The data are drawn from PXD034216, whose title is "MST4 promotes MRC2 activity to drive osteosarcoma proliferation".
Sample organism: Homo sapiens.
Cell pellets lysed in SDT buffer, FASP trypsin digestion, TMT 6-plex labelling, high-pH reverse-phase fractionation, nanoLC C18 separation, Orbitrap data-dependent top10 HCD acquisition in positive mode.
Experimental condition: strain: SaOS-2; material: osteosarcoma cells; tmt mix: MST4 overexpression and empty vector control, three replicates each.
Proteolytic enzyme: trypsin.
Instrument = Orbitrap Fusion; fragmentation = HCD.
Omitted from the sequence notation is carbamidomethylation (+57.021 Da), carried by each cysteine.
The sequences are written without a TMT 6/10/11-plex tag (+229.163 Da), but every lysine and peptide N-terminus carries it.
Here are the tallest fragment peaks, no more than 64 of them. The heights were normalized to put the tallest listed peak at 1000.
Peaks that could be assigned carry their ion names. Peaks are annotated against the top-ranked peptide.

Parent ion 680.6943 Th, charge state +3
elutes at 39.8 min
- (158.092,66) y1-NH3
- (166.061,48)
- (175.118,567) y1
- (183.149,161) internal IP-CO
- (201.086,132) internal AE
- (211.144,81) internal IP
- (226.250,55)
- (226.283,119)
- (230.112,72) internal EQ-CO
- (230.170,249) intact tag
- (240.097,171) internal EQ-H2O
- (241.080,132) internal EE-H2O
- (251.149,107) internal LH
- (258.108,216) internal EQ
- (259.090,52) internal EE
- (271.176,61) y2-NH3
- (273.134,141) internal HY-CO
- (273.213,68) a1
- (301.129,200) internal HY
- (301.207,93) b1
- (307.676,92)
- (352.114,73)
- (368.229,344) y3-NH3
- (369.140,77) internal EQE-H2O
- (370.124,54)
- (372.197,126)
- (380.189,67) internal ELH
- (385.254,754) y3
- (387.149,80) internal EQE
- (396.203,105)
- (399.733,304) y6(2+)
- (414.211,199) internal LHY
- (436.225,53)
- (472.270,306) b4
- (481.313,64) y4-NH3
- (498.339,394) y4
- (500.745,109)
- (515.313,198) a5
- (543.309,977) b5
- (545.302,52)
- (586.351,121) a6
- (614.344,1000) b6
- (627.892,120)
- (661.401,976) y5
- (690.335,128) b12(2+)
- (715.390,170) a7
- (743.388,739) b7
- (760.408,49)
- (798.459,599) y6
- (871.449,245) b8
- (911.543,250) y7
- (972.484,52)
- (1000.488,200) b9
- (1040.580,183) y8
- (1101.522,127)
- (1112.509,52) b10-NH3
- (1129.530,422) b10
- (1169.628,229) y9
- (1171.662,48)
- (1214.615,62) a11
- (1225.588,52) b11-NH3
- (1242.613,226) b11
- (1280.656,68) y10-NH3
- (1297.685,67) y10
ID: AGGGAAEQEELHYIPIR
Match confidence: near certain, 99%
Molecular formula: C87[13C]4H143N24[15N]O28 | Theoretical neutral mass: 2039.0639 Da | Precursor error: -1.4 ppm | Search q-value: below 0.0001 | Taxon: Homo sapiens | Neutral mass: 2039.061 Da | Residues whose order the peaks leave open: P15-I16